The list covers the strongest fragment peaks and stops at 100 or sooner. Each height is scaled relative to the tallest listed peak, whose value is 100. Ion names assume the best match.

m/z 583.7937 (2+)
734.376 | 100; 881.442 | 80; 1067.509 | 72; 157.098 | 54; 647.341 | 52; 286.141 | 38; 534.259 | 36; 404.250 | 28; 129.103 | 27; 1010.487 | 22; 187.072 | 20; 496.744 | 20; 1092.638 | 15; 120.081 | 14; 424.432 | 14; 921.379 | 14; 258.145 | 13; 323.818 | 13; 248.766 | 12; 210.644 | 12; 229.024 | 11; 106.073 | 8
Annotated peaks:
  120.081 imm. F
  129.103 a2
  157.098 b2
  187.072 GE internal
  258.145 a3
  286.141 b3
  404.250 y3
  496.744 y9-H2O(2+)
  534.259 y10(2+)
  647.341 y6
  734.376 y7
  881.442 y8
  1010.487 y9
  1067.509 y10
Candidate peptides: {"VGEFSGAN(deam)KEK": "high, 95%"}
Monoisotopic mass: 1165.5615 Da
Precursor error: +9.7 ppm
Intensity explained: 85%
Backbone bonds with an ion: 6 of 10
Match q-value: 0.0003
Residues the ladder does not order: G6-N8, K9-K11

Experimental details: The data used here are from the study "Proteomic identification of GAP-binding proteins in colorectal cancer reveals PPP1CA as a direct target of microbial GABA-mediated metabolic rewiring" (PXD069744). Origin (species): Homo sapiens. Recorded for this sample: strain: RKO; material: cell lysate; health: colorectal cancer; treatment: vehicle (DMSO). Proteolytic enzyme: trypsin. These are HCD spectra acquired on Orbitrap Fusion Lumos.